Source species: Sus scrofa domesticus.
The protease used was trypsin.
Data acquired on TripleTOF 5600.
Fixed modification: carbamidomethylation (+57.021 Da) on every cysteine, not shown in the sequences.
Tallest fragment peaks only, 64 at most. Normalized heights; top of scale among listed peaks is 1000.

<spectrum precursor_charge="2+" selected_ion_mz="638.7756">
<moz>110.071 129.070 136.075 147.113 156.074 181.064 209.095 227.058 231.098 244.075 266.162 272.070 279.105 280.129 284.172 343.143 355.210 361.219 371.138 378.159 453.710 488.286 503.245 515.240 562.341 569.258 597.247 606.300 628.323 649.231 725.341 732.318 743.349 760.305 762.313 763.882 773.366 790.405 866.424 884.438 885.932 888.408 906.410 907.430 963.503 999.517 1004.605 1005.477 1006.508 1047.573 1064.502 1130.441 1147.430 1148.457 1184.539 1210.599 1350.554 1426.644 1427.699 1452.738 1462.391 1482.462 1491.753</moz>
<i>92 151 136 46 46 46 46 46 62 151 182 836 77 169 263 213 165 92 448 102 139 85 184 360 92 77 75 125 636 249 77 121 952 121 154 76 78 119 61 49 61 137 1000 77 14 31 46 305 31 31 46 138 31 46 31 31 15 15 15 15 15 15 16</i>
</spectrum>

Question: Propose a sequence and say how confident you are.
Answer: (-17.03)-QCVYDLCAHK
Confidence: near certain
Close rivals: nothing close

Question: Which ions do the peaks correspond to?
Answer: 110.071 (immonium H), 136.075 (immonium Y), 147.113 (y(1)), 244.075 (a(2)), 266.162 (y(2)-H2O), 272.070 (b(2)), 284.172 (y(2)), 343.143 (a(3)), 355.210 (y(3)), 371.138 (b(3)), 453.710 (y(7)++), 503.245 (y(8)++), 515.240 (y(4)), 628.323 (y(5)), 649.231 (b(5)), 725.341 (y(6)-H2O), 743.349 (y(6)), 762.313 (b(6)), 888.408 (y(7)-H2O), 906.410 (y(7)), 1005.477 (y(8)), 1130.441 (b(9))